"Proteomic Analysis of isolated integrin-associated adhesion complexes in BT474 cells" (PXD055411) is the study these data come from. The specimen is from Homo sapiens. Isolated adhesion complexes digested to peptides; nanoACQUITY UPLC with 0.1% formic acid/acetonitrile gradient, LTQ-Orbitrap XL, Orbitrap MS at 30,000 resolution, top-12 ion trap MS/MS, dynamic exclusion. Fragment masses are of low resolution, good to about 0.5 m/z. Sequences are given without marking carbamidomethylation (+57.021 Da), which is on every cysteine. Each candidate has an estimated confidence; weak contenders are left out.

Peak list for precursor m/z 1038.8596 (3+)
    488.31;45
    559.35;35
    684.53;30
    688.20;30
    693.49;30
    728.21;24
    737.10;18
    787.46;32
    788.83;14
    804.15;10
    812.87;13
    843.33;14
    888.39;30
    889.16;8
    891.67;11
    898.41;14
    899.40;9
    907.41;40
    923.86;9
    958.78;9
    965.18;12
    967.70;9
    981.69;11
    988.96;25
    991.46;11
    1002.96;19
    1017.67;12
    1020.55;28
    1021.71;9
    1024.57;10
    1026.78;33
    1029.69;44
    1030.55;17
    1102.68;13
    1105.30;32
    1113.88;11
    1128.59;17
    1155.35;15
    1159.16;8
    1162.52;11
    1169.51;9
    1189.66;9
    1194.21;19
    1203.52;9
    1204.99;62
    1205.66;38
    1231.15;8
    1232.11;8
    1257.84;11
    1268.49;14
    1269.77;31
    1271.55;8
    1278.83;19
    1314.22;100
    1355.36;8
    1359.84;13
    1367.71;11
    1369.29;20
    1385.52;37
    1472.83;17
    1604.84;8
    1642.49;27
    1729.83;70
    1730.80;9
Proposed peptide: YTLPPGVDPTQVSSSLSPEGTLTVEAPM[+15.9949]PK
Match confidence: 60%
Close rivals: YTLPPGVDPTQVSSSLSPEGTLTVEAP[+15.9949]MPK (20%); YTLPPGVDPTQVSSSLSPEGTLTVEAPMP[+15.9949]K (20%)
Taxon: Homo sapiens
Explained peaks, taking the likeliest candidate: 488.31 y4, 559.35 y5, 688.20 y6, 787.46 y7, 888.39 y8, 1102.68 y10, 1385.52 y13, 693.49 y13^2, 1472.83 y14, 737.10 y14^2, 923.86 y18^2, 1194.21 y23^2, 1369.29 y27^2, 728.21 b7, 843.33 b8, 1169.51 b11, 1268.49 b12, 1355.36 b13, 1729.83 b17, 1113.88 b22^2, 1278.83 b25^2, 1314.22 b26^2, 1271.55 y12-NH3, 1367.71 y13-H2O, 812.87 b16-H2O^2, 1105.30 b22-H2O^2, 1204.99 b24-H2O^2, 1269.77 b25-H2O^2, 1730.80 b17 iso1